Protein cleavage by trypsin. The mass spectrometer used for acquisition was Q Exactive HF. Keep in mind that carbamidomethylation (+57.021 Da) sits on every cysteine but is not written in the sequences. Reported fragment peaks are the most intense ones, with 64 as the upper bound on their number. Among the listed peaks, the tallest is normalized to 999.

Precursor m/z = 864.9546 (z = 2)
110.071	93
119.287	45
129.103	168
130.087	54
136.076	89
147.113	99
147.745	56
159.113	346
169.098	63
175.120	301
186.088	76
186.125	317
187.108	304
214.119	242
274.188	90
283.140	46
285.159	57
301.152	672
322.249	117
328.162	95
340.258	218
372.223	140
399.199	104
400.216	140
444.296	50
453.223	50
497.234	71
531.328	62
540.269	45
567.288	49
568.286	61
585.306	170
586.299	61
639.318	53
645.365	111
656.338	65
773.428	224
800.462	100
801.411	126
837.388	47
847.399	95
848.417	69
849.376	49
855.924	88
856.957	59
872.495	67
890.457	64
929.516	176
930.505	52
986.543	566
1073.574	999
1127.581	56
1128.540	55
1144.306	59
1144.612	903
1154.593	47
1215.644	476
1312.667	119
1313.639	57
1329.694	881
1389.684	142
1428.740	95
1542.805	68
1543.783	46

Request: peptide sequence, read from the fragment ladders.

With m/z 864.9546 and charge 2+, the precursor has a neutral mass of 1727.895 Da.

y-ion series, C-terminus onward, starting at 19.018 (water plus a proton):
y1 175.120: +156.102 = R
y2 274.188: +99.068 = V
y4 444.296: +170.108 = a gap (could be A + V, or G + L/I, in either order)
y5 531.328: +87.032 = S
y6 645.365: +114.037 = N
y7 773.428: +128.063 = Q
y8 872.495: +99.067 = V
y9 929.516: +57.021 = G
y10 986.543: +57.027 = G
y11 1073.574: +87.031 = S
y12 1144.612: +71.038 = A
y13 1215.644: +71.032 = A
y14 1329.694: +114.050 = N
y16 1542.805: +213.111 = a gap (could be G + R, or N + V, in either order)
Spacing between the final y ion and MH+: 186.10 = a gap (could be W, or S + V, in either order)

b series read N-terminus first; origin at a proton (1.007):
b2 187.108: +186.101 = a gap (could be S + V, in either order)
b3 301.152: +114.044 = N
b4 400.216: +99.064 = V
b6 585.306: +185.090 = a gap (could be A + N, or G + Q, in either order)
b7 656.338: +71.032 = A

These singly charged ions give only part of the sequence: [186.101]NVNAASGGVQNS[170.108]VR.

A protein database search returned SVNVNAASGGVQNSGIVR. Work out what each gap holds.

The gap of 186.101 is SV, calculated 186.100.
The gap of 170.108 is GI, calculated 170.106.
The peptide's calculated mass is 1727.891 Da.

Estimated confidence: near certain, 99%
Peaks accounted for:
a2	159.113
b2-H2O	169.098
y1	175.120
internal NA	186.088
internal VN-CO	186.125
b2	187.108
internal VN	214.119
y2	274.188
b3-H2O	283.140
internal VNA	285.159
b3	301.152
internal NVN	328.162
a4	372.223
internal NVNA	399.199
b4	400.216
y4	444.296
b5-NH3	497.234
y5	531.328
b6-H2O	567.288
b6	585.306
b7-NH3	639.318
y6	645.365
b7	656.338
y7	773.428
y8	872.495
y9	929.516
y10	986.543
y11	1073.574
y12-NH3	1127.581
y12	1144.612
y13	1215.644
y14-NH3	1312.667
y14	1329.694
y15	1428.740
y16	1542.805